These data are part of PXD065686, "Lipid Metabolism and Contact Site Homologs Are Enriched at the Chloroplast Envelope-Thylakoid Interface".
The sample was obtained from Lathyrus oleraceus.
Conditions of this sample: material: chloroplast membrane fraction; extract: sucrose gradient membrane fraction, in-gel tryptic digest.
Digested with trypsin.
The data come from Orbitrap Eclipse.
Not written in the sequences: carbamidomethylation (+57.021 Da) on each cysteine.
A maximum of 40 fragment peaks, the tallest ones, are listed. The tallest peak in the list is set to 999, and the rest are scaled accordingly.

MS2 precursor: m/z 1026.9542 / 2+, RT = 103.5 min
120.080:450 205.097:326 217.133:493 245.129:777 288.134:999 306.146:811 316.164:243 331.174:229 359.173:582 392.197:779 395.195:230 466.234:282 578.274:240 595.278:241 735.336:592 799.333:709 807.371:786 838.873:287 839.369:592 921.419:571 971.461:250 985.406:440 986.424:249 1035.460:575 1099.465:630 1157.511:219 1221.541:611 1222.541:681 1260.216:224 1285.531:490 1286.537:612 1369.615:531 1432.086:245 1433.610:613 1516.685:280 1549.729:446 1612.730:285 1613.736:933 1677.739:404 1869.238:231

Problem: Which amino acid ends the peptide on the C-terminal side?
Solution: Lysine (K)

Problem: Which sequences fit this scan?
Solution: FGTAPFFWNWGM(ox)EAM(ox)TK, very high, 99%

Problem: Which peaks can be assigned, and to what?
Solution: 120.080 immonium F; 205.097 b2; 288.134 b3-H2O; 306.146 b3; 316.164 internal APF; 359.173 b4-H2O; 392.197 internal PFF; 395.195 y3; 466.234 y4; 578.274 internal PFFW; 595.278 y5; 735.336 y7-CH4SO; 799.333 y7; 838.873 y13^2+; 921.419 y8-CH4SO; 985.406 y8; 1035.460 y9-CH4SO; 1099.465 y9; 1221.541 y10-CH4SO; 1222.541 y10-CH4SO M+1; 1285.531 y10; 1286.537 y10 M+1; 1612.730 y13-CH4SO